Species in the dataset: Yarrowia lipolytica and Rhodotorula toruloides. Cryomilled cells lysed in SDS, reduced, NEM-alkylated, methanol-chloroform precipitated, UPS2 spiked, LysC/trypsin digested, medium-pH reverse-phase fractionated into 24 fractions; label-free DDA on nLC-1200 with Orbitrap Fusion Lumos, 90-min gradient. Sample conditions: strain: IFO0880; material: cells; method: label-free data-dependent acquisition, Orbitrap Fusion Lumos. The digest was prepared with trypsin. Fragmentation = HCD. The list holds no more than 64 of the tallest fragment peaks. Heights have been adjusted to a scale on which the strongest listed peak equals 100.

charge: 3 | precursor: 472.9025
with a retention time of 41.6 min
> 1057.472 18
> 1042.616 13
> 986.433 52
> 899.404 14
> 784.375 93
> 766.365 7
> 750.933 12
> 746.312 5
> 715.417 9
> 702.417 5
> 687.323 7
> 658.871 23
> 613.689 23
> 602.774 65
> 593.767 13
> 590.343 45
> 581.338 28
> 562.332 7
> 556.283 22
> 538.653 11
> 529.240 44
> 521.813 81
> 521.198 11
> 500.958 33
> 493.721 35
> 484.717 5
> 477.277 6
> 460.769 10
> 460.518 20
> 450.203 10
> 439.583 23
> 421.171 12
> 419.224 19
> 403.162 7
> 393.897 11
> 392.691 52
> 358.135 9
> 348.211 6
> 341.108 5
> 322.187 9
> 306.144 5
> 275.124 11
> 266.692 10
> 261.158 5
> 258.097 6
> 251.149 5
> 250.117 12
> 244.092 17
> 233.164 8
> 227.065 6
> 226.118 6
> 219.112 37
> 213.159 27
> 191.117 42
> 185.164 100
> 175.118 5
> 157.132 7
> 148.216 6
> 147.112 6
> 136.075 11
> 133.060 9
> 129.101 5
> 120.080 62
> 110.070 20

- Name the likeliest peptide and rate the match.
  VIFASDPMHGNTK [firm]

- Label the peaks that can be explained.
  110.07 [H immonium], 120.08 [F immonium], 129.10 [y1-H2O], 147.11 [y1], 185.16 [a2], 191.12 [int(FA-CO)], 213.16 [b2], 219.11 [int(FA)], 233.16 [int(IF-CO)], 261.16 [int(IF)], 306.14 [int(FAS)], 392.69 [y7^2+], 419.22 [y4], 421.17 [int(FASD)], 450.20 [y8^2+], 484.72 [y9-H2O^2+], 493.72 [y9^2+], 529.24 [y10^2+], 556.28 [y5], 593.77 [y11-H2O^2+], 602.77 [y11^2+], 687.32 [y6], 766.37 [y7-H2O], 784.38 [y7], 899.40 [y8], 986.43 [y9], 1057.47 [y10]